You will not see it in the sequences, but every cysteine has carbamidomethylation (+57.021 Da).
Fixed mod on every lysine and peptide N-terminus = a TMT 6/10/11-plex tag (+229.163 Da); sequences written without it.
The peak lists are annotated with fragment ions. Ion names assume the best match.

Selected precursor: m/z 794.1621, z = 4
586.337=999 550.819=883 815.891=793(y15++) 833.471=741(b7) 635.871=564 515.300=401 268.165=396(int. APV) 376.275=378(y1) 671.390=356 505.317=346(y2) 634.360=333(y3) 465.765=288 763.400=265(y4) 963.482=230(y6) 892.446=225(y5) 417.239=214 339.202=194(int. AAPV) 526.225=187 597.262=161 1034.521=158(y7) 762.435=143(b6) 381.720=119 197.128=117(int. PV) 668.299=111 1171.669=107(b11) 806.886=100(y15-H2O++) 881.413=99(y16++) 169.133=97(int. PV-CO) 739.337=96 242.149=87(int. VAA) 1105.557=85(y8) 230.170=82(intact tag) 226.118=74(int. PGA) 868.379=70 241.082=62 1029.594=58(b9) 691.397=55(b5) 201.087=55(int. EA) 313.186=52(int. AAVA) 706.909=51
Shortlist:
1. FGVSAAAPVAAVAAMPGAGGGEAAAEEEEK: 99%
Modifications: only the fixed ones
Calculated mass: 3172.6116 Da
Precursor error: +2.4 ppm
Intensity explained: 54%
Bond coverage: 15 of 29
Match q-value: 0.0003
Observed mass: 3172.619 Da

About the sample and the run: The sample originates from Oceanidesulfovibrio marinus. Sample details: run type: fraction series; strain: CS1; material: cells. Proteins were cut into peptides with trypsin. Acquisition: HCD on Q Exactive Plus.